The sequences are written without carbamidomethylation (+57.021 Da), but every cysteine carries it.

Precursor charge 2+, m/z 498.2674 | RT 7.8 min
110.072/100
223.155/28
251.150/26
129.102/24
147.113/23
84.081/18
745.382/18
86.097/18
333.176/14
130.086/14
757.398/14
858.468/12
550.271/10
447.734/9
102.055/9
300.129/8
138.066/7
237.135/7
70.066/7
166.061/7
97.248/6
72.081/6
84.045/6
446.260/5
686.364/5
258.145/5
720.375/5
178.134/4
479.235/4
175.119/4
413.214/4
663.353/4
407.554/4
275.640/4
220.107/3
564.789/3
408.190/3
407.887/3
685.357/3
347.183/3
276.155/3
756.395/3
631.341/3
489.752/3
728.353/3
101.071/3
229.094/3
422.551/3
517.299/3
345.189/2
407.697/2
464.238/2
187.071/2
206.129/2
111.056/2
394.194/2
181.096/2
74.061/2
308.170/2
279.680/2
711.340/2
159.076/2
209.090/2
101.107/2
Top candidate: HLNNALGEK, 99%
Calculated monoisotopic mass: 994.5196 Da
Intensity explained: 74%
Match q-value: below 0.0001
Protein: Apolipophorins (Q9U943)
Precursor neutral mass: 994.520 Da
Order taken from the database: none
Assigned peaks:
84.045	imm E-H2O
84.081	imm K-NH3
86.097	imm L/I
101.107	imm K
102.055	imm E
110.072	imm H
129.102	y1-H2O
130.086	y1-NH3
147.113	y1
159.076	internal GE-CO
187.071	internal GE
223.155	a2
229.094	internal NN
251.150	b2
258.145	y2-H2O
275.640	b5(2+)
276.155	y2
300.129	internal NNA
333.176	y3
347.183	b3-H2O
413.214	internal LNNA
446.260	y4
479.235	b4
489.752	parent-NH3(2+)
517.299	y5
550.271	b5
631.341	y6
663.353	b6
720.375	b7
728.353	y7-NH3
745.382	y7
858.468	y8

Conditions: Dried whole insects milled to powder; heterogeneous phase digestion with trypsin after TCEP reduction and IAA alkylation; nano-HPLC C18 (short 12 min or long 92 min gradient), Q Exactive DDA top 10. Proteolytic enzyme: trypsin. Instrument | Q Exactive HF.